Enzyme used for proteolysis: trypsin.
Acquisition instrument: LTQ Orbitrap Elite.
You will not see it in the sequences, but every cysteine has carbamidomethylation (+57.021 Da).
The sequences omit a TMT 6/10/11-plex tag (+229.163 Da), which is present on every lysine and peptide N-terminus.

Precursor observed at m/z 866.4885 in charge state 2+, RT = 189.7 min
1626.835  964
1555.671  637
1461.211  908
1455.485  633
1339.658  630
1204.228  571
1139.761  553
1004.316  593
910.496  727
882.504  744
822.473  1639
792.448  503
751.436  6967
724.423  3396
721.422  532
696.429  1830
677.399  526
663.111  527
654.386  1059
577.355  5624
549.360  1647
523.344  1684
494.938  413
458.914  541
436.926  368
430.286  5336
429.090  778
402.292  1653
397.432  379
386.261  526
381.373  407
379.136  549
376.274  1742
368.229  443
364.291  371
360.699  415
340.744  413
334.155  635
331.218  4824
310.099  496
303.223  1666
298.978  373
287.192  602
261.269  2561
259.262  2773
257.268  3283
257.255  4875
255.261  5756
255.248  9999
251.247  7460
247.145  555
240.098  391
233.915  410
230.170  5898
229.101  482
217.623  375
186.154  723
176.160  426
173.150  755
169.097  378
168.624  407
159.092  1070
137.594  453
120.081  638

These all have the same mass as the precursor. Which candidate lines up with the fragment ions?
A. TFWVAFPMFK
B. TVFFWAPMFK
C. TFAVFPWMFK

Answer: B
Totals of matched b and y ions: 5 for A, 10 for B and 4 for C.

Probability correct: 0.99
Annotated peaks: y4+ at 751.436; intact tag at 230.170; b3+ at 577.355; b2+ at 430.286; b1+ at 331.218; b4+ at 724.423; a4+ at 696.429; y1+ at 376.274; y2+ at 523.344; a1+ at 303.223; a2+ at 402.292; a3+ at 549.360; y5+ at 822.473; immonium W at 159.092; y3+ at 654.386; a5+ at 882.504; b5+ at 910.496; immonium F at 120.081